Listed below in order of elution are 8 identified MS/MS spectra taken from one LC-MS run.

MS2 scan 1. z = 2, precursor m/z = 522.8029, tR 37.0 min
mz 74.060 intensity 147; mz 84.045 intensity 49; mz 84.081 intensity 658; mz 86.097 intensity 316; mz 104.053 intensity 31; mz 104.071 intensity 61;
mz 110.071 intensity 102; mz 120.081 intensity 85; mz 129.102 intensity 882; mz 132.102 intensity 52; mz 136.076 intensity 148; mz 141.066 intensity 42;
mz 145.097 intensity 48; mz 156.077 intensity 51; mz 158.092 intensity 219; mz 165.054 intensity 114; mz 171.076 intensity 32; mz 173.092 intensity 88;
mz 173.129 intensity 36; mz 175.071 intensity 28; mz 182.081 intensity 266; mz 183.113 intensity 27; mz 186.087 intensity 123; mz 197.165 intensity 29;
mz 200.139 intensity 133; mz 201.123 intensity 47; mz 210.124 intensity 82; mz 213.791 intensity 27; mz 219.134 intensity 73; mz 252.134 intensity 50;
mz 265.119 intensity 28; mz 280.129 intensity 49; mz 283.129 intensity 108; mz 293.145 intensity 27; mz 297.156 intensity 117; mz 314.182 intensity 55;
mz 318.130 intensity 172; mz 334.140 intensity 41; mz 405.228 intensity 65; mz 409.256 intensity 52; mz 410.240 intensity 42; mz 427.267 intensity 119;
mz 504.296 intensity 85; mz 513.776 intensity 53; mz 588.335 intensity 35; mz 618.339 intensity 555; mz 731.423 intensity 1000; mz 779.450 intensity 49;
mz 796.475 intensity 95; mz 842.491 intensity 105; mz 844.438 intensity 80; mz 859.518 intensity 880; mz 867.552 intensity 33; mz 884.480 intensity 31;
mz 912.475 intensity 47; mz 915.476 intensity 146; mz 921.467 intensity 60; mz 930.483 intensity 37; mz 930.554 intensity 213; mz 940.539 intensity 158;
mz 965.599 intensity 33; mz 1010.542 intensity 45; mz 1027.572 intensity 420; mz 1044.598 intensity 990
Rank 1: NAKLNVRVM [99%]
Formula: C44H81N15O12S; Matched intensity: 59%; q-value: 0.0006; Protein match: WD repeat-containing protein 75 (WDR75, Q8IWA0); Protein's organism: Homo sapiens; Measured neutral mass: 1043.591 Da
Fragment assignments: immonium K-NH3 (84.081), immonium L/I (86.097), immonium M (104.053), a2 (158.092), b2 (186.087), internal AK (200.139), b3-NH3 (297.156), b3 (314.182), y3 (405.228), b4-H2O (409.256), b4-NH3 (410.240), b4 (427.267), y4 (504.296), y5 (618.339), y6 (731.423), b7-NH3 (779.450), b7 (796.475), y7-NH3 (842.491), y7 (859.518), y8 (930.554), precursor (1044.598)

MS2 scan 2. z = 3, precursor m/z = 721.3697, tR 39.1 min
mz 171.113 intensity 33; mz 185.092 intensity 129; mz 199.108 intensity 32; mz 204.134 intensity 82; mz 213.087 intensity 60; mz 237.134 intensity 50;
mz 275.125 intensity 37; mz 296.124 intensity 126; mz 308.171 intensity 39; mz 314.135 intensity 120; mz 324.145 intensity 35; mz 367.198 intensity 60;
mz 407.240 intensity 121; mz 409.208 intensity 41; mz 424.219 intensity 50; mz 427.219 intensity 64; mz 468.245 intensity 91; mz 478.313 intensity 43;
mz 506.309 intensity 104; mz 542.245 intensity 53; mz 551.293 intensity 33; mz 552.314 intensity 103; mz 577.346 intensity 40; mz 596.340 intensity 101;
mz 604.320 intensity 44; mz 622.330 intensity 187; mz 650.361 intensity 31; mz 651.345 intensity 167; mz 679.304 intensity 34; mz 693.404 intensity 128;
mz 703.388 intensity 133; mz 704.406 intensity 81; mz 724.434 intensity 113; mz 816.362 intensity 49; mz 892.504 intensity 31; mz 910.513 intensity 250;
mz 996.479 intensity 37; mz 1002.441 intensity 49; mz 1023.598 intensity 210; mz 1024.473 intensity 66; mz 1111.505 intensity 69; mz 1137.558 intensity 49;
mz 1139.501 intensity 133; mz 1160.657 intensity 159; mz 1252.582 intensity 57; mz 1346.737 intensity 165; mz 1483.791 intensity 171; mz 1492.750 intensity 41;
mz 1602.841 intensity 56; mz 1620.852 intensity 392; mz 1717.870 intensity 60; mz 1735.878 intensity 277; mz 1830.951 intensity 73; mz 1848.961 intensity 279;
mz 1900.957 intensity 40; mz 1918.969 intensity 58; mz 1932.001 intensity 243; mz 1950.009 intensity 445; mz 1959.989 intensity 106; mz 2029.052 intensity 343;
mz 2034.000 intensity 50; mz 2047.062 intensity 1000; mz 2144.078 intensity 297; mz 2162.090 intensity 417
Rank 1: DPTLDHHWHLWKKTYGK [99%]
Formula: C102H144N28O25; Matched intensity: 75%; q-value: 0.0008; Protein match: Cathepsin S (CTSS, P25774); Protein's organism: Homo sapiens; Measured neutral mass: 2161.087 Da
Fragment assignments: internal PT-CO (171.113), a2 (185.092), internal PT (199.108), y2 (204.134), b2 (213.087), internal HH (275.125), b3-H2O (296.124), b3 (314.135), internal HW (324.145), y3 (367.198), b4-H2O (409.208), b4 (427.219), y4 (468.245), b5 (542.245), y5 (596.340), b6 (679.304), y6 (724.434), b7 (816.362), y7-H2O (892.504), y7 (910.513), b8 (1002.441), y8 (1023.598), a9 (1111.505), b9 (1139.501), y9 (1160.657), b10 (1252.582), y10 (1346.737), y11 (1483.791), y12-H2O (1602.841), y12 (1620.852), y13-H2O (1717.870), y13 (1735.878), y14-H2O (1830.951), y14 (1848.961), y15-H2O (1932.001), y15 (1950.009), y16-H2O (2029.052), y16 (2047.062), precursor (2162.090)

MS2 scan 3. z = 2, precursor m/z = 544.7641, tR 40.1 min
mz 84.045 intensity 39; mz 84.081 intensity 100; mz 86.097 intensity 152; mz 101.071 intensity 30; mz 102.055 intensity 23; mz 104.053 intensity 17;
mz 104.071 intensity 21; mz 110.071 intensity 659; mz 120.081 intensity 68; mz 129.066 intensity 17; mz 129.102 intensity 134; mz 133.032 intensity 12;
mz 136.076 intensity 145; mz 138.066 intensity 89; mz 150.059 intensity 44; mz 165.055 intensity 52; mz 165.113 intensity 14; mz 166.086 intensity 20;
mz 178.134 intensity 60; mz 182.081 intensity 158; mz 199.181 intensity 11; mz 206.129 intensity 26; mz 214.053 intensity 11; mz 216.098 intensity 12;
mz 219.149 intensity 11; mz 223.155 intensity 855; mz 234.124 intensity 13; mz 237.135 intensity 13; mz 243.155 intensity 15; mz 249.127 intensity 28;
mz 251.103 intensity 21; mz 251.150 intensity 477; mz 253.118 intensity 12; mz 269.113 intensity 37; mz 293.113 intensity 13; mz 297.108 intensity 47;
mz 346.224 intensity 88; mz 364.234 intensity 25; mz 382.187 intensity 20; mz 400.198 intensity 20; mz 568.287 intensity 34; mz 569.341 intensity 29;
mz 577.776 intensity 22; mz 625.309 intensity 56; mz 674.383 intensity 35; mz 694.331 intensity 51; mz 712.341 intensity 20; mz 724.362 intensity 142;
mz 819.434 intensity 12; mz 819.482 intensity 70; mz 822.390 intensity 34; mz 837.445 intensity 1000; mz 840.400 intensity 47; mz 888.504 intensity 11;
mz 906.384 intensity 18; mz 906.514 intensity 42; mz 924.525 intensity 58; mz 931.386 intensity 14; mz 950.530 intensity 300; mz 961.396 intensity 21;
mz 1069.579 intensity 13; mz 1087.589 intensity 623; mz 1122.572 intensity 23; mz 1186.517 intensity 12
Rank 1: HVYPAGSQVM [99%]
Formula: C48H73N13O14S; Matched intensity: 20%; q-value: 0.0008; Protein match: Eukaryotic translation initiation factor 4 gamma 1 (EIF4G1, Q04637); Protein's organism: Homo sapiens; Measured neutral mass: 1087.514 Da
Fragment assignments: immonium Q-NH3 (84.045), immonium Q (101.071), immonium M (104.053), immonium H (110.071), immonium Y (136.076), y1 (150.059), b2 (237.135), y2 (249.127), b3-H2O (382.187), b3 (400.198), b5 (568.287), b6 (625.309), b7-H2O (694.331), b7 (712.341), b8-H2O (822.390), b8 (840.400)
Probable second peptide in the scan: HIIGRIESY, charge 2, m/z 544.30; its peaks: y1 (182.081), b2 (251.150), y2 (269.113), b3 (364.234), y6 (724.362), b7 (819.482), y7 (837.445), b8 (906.514), y8 (950.530)

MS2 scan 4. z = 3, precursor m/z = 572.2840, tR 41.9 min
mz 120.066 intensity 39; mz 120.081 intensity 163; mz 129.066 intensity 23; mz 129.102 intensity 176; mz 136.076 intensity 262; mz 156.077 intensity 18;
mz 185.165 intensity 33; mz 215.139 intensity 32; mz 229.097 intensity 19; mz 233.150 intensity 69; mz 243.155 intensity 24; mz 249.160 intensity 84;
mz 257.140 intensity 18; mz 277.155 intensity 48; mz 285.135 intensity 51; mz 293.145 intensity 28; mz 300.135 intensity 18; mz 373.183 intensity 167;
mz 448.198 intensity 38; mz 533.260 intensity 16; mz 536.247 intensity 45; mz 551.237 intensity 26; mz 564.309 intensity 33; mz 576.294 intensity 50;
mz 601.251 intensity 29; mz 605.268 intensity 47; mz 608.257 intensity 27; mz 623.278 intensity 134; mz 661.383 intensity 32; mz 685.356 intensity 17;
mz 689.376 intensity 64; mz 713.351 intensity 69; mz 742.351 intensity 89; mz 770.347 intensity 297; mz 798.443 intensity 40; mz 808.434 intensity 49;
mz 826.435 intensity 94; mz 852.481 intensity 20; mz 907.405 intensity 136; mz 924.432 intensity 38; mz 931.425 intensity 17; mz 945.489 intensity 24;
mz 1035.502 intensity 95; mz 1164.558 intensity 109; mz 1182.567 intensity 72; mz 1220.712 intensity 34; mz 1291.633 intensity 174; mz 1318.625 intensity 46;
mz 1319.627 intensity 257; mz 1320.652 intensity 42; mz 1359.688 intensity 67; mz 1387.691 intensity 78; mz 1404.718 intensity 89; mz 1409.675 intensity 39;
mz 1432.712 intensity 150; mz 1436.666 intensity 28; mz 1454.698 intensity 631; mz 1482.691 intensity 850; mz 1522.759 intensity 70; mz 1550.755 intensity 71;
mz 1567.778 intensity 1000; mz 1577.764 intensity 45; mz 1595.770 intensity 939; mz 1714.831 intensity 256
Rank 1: RTDYSFHKFHYLT [99%]
Formula: C81H111N21O21; Matched intensity: 80%; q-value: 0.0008; Protein match: HLA class II histocompatibility antigen, DP alpha 1 chain (HLA-DPA1, P20036); Protein's organism: Homo sapiens; Measured neutral mass: 1713.830 Da
Fragment assignments: y1 (120.066), immonium F (120.081), immonium Y (136.076), y2-H2O (215.139), y2 (233.150), internal YL-CO (249.160), internal FH-CO (257.140), internal YL (277.155), internal FH (285.135), b3 (373.183), internal FHY (448.198), b4 (536.247), internal KFHY (576.294), b5-H2O (605.268), b5 (623.278), a6 (742.351), b6 (770.347), y6 (808.434), b7 (907.405), y7 (945.489), b8 (1035.502), b9-H2O (1164.558), b9 (1182.567), a10 (1291.633), b10 (1319.627), a11 (1454.698), b11 (1482.691), a12 (1567.778), b12-H2O (1577.764), b12 (1595.770), precursor (1714.831)

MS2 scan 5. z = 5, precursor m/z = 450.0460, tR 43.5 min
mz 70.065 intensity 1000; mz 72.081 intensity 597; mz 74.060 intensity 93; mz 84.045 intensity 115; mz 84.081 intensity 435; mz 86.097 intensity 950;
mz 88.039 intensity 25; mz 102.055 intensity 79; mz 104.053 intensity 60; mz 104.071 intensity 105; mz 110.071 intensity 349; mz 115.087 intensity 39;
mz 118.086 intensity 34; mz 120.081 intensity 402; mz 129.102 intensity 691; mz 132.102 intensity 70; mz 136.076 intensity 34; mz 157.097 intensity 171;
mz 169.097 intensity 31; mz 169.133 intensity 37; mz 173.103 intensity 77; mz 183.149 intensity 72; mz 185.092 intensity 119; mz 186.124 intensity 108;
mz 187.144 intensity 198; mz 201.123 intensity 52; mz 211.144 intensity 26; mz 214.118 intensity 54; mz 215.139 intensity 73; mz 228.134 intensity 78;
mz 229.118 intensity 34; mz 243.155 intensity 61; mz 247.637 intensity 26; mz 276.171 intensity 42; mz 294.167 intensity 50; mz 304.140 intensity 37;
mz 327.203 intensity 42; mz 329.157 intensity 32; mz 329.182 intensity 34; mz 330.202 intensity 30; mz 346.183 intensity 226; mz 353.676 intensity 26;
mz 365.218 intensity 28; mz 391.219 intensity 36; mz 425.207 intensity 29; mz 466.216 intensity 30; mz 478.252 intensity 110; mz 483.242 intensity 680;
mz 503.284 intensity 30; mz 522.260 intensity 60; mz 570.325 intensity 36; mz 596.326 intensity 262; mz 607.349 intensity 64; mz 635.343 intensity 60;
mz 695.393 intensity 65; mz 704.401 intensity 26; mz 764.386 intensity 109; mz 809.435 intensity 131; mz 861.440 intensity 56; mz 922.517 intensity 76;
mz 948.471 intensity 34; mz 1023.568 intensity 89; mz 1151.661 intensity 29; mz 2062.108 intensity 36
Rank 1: SPHRMPLEFKTLNVLHNRG [99%]
Formula: C99H160N32O26S; Matched intensity: 81%; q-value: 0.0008; Protein match: CMP-N-acetylneuraminate-poly-alpha-2,8-sialyltransferase (ST8SIA4, Q92187); Protein's organism: Homo sapiens; Measured neutral mass: 2245.194 Da
Fragment assignments: immonium P (70.065), immonium V (72.081), immonium T (74.060), immonium E-H2O (84.045), immonium K-NH3 (84.081), immonium L/I (86.097), immonium E (102.055), immonium M (104.053), immonium H (110.071), immonium F (120.081), a2 (157.097), internal PL-CO (183.149), b2 (185.092), internal NV-CO (186.124), internal TL-CO (187.144), internal PL (211.144), internal NV (214.118), internal TL (215.139), internal LN (228.134), internal FK (276.171), internal HR (294.167), b3-H2O (304.140), internal LNV (327.203), y3-NH3 (329.157), internal TLN (329.182), y3 (346.183), b6^2 (353.676), internal PHR (391.219), internal HRM (425.207), y4-NH3 (466.216), b4 (478.252), y4 (483.242), y9-H2O^2 (503.284), internal PHRM (522.260), y5 (596.326), y6 (695.393), y7 (809.435), y8 (922.517), b8 (948.471), y9 (1023.568), y10 (1151.661), y17 (2062.108)

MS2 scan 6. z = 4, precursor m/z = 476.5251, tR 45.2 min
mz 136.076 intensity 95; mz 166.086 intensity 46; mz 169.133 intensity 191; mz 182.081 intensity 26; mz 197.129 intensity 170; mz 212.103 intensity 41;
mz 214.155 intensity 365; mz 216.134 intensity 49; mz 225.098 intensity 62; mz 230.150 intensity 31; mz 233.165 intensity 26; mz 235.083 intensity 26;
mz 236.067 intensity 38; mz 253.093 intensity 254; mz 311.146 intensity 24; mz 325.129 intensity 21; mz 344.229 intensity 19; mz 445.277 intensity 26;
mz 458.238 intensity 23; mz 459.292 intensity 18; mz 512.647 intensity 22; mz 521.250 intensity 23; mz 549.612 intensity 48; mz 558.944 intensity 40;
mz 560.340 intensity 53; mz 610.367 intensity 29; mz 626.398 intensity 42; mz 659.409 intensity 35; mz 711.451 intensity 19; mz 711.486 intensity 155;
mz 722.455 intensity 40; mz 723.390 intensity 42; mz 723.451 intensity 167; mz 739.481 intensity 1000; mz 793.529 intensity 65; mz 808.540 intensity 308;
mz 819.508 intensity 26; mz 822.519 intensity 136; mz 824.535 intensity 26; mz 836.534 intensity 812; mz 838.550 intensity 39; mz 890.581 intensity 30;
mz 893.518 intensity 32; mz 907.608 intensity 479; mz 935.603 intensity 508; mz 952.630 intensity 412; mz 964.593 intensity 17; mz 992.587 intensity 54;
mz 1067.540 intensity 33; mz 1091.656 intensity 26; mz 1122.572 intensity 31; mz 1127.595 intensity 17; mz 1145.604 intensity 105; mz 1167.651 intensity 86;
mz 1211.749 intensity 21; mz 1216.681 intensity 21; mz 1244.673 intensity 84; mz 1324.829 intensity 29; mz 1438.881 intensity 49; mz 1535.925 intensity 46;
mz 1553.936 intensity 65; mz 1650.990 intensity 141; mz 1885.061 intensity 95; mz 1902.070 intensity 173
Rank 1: DHPNIIRLEGVVTKSKP [90%]
Formula: C84H143N25O25; Matched intensity: 14%; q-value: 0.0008; Protein match: Ephrin type-A receptor 3 (EPHA3, P29320); Protein's organism: Homo sapiens; Measured neutral mass: 1902.071 Da
Fragment assignments: a2 (225.098), y4^2 (230.150), b2-H2O (235.083), b2 (253.093), y4 (459.292), y5 (560.340), y6 (659.409), y13-H2O^2 (711.451), b10-H2O (1127.595), b10 (1145.604), a11 (1216.681), b11 (1244.673), y14-H2O (1535.925), y14 (1553.936), y15 (1650.990)

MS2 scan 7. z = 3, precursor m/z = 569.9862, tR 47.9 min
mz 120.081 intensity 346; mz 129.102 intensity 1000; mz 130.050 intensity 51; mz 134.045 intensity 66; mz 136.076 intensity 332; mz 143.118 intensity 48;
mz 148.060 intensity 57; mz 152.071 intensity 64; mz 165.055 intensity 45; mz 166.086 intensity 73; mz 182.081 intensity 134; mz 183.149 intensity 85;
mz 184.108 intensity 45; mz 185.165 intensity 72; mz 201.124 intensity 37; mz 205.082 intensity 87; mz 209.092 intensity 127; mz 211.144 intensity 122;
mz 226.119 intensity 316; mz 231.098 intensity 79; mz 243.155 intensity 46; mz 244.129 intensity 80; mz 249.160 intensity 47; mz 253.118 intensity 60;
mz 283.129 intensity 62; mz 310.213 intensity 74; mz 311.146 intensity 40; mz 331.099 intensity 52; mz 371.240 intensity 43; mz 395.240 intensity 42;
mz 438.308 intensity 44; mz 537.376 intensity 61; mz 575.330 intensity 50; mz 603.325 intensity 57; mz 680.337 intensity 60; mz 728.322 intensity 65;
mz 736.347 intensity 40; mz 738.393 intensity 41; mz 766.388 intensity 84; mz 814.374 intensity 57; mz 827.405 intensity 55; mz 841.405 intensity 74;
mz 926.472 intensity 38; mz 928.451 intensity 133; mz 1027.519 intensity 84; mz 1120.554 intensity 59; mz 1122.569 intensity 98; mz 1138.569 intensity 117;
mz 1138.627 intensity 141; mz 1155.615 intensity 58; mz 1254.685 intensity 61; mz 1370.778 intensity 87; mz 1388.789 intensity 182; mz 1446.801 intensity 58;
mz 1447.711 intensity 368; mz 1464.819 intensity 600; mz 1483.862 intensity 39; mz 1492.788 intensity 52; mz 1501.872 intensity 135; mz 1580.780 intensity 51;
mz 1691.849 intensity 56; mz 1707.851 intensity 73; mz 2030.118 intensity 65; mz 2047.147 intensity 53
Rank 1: DKPLVKVTFFQNGKS [98%]
Formula: C79H126N20O22; Matched intensity: 29%; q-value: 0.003; Measured neutral mass: 1706.937 Da
Fragment assignments: immonium F (120.081), b2-H2O (226.119), b2 (244.129), internal PLV (310.213), internal KPLV (438.308), internal PLVKV (537.376), y6 (680.337), y7 (827.405), y8 (928.451), y9 (1027.519), y10 (1155.615), y11 (1254.685), y13-H2O (1446.801), y13 (1464.819)

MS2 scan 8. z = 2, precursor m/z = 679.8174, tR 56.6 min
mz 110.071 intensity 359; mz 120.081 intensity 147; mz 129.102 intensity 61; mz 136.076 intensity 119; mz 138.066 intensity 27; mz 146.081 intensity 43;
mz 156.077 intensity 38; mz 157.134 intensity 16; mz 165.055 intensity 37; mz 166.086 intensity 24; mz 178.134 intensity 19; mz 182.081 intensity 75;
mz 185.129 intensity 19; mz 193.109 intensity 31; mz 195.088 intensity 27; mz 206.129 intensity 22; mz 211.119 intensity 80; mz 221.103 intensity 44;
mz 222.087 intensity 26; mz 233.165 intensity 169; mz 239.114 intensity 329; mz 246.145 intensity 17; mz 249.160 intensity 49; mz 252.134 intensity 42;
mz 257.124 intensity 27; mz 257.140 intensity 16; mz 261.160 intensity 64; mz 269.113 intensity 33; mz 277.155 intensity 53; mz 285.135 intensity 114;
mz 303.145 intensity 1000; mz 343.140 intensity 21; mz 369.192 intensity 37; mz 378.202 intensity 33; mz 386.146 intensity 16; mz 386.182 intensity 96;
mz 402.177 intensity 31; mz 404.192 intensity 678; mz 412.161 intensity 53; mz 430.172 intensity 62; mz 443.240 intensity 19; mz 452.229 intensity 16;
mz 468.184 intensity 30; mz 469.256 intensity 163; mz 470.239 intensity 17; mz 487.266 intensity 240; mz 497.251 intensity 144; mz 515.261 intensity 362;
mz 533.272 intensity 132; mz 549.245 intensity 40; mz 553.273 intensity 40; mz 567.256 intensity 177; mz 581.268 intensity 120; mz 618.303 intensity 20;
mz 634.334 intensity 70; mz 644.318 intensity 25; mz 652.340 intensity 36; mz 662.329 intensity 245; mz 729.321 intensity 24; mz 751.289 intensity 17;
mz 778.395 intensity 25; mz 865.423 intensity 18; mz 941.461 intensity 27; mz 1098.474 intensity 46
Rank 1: FIYAIHDETSY [90%]
Formula: C64H87N13O20; Matched intensity: 17%; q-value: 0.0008; Protein match: Breast cancer type 2 susceptibility protein (BRCA2, P51587); Protein's organism: Homo sapiens; Measured neutral mass: 1357.620 Da
Fragment assignments: immonium H (110.071), immonium F (120.081), immonium Y (136.076), y1 (182.081), a2 (233.165), b2 (261.160), y2 (269.113), y6 (751.289), y9 (1098.474)

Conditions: The study covers Homo sapiens and Human immunodeficiency virus 1. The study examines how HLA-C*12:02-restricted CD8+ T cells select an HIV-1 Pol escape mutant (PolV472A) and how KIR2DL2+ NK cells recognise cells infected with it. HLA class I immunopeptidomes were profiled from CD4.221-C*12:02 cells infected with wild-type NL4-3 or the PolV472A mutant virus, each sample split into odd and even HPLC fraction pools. Sample conditions: strain: CD4.221-C*12:02; material: B lymphoblastoid cells; treatment: HIV-1 NL4-3 PolV472A infection; genotype: virus Pol V472A mutant; time: 3 days post infection; extract: HLA class I peptides (W6/32 immunoprecipitation); fraction: odd fraction pool. The peptides were not produced by a protease digestion step. Instrument = Q Exactive HF.